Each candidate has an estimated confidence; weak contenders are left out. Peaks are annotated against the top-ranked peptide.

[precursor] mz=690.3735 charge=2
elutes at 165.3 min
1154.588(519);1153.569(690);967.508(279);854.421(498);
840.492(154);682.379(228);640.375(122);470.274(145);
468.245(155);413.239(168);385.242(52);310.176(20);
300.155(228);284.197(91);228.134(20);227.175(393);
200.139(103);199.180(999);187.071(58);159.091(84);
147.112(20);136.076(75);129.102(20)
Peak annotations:
ion	m/z
y1-H2O	129.102
Y immonium	136.076
y1	147.112
int. GE	187.071
a2	199.180
b2	227.175
b3	284.197
int. LGE	300.155
y2	310.176
a4	385.242
b4	413.239
y4	468.245
y6	682.379
y8	854.421
y9	967.508
y11	1153.569
Match: LLGELGDTISAYK (99%)
Mods: none
Formula: C62H102N14O21
Calculated monoisotopic mass: 1378.7344 Da
Share of listed intensity explained: 78%
Source protein: Methyl-accepting chemotaxis protein McpS (mcpS, Q88E10)
Residues: 105-117
Organism: Pseudomonas putida
Residues the ladder does not order: G6-D7, T8-I9, S10-A11

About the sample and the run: Sample origin: Pseudomonas putida KT2440. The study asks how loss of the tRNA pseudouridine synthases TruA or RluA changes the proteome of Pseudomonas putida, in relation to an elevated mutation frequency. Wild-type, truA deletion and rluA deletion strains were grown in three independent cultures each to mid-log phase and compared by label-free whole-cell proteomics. Recorded for this sample: strain: PaW85 (KT2440 isogenic); material: whole cells; genotype: truA deletion; medium: M9 glucose + casamino acids; time: mid-log phase. The digesting enzyme was trypsin. MS instrument: LTQ Orbitrap XL.